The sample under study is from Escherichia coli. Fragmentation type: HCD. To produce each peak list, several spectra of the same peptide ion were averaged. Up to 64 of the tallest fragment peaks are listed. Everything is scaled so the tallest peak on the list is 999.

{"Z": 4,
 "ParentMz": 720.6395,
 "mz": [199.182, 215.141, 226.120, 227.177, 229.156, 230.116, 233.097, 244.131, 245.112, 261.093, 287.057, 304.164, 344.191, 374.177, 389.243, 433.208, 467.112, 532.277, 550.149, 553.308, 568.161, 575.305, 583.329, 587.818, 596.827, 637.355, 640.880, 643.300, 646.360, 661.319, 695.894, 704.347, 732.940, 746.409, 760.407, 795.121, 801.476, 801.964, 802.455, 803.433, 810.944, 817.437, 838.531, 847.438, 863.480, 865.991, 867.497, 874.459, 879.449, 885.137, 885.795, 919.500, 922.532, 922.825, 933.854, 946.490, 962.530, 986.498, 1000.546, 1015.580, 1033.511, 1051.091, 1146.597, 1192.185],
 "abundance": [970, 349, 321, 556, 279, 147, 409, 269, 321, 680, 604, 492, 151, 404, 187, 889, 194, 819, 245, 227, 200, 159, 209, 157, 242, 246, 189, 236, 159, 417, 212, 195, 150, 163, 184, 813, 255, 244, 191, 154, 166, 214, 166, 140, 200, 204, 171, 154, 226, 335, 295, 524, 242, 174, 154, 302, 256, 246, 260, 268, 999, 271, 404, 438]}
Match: ILDDLRHLESVVTNKISEIEADLEK (confidence 99%)
Molecular formula: C125H211N33O44
Cleavages seen: 16 of 24
Protein match: UPF0325 protein YaeH (yaeH, P62768)
Stretches of unproven order: D3-H7, L8-E9, A21-D22, L23-K25
Peak identities: 389.243 y3+, 575.305 y5+, 704.347 y6+, 817.437 y7+, 946.490 y8+, 1033.511 y9+, 1146.597 y10+, 885.137 y23+++, 922.825 y24+++, 227.177 b2+, 863.480 b7+, 553.308 b9++, 596.827 b10++, 646.360 b11++, 695.894 b12++, 746.409 b13++, 803.433 b14++, 867.497 b15++, 244.131 y4-NH3++, 1000.546 y18-NH3++, 587.818 b10-H2O++, 637.355 b11-H2O++, 199.182 a2+, 344.191 internal TNK